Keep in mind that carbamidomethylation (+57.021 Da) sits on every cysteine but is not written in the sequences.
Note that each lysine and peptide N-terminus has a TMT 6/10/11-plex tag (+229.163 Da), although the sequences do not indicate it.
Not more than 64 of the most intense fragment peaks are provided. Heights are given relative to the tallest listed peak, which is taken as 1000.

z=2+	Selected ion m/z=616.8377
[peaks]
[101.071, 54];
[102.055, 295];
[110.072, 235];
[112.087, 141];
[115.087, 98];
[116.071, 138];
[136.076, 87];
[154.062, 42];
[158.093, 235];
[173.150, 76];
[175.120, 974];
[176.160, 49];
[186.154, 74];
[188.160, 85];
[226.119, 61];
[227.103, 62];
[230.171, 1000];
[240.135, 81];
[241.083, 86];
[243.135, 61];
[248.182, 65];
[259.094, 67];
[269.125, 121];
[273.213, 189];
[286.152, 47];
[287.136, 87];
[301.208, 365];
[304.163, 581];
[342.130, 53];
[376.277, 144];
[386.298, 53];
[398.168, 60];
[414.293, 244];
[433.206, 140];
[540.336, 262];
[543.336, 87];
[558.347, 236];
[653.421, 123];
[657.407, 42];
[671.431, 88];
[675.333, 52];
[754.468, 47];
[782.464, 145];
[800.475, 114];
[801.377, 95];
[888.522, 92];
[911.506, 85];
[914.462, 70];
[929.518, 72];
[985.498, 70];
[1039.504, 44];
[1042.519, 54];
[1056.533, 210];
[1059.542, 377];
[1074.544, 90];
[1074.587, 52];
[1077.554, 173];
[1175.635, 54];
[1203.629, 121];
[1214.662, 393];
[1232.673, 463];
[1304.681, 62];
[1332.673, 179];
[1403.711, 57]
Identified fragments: y1+ +R at 175.120 | y2+ +E at 304.163 | y3+ +E at 433.206 | y5+ +LE at 675.333 | b3+ +LSQ at 558.347 | b4+ +L at 671.431 | b5+ +E at 800.475 | b6+ +E at 929.518 | y1-NH3+ at 158.093 | y2-H2O+ at 286.152 | y2-NH3+ at 287.136 | b3-H2O+ at 540.336 | b4-H2O+ at 653.421 | b5-H2O+ at 782.464 | b6-H2O+ at 911.506 | precursor+ at 1232.673 | imm(Q) at 101.071 | imm(E) at 102.055 | imm(R-NH3) at 112.087 | intact tag at 230.171
Match: LSQLEEER, probability 95%
Modifications: only the fixed ones; Formula: C49[13C]4H90N13[15N]O19; Calculated mass: 1231.6611 Da; Precursor mass error: -0.2 ppm; Intensity explained: 51%; Cleavages seen: 5 of 7; From protein: Protein FAM184A (FAM184A, Q8NB25); Location: 414-421; Taxon: Homo sapiens; Residues whose order the peaks leave open: L1-Q3

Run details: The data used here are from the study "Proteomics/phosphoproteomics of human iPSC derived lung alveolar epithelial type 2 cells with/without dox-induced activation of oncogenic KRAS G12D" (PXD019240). The origin of the sample is Homo sapiens. The sample: strain: iPSC line with NKX2-1 GFP and SFTPC tdTomato reporters; material: iPSC-derived alveolar epithelial type 2 cells; genotype: doxycycline-inducible KRAS G12D in AAVS1; extract: whole proteome; tmt mix: doxycycline vs vehicle. The proteins underwent trypsin digestion. Instrument | Q Exactive HF-X. Note that fragments of known charge are reported as if singly charged.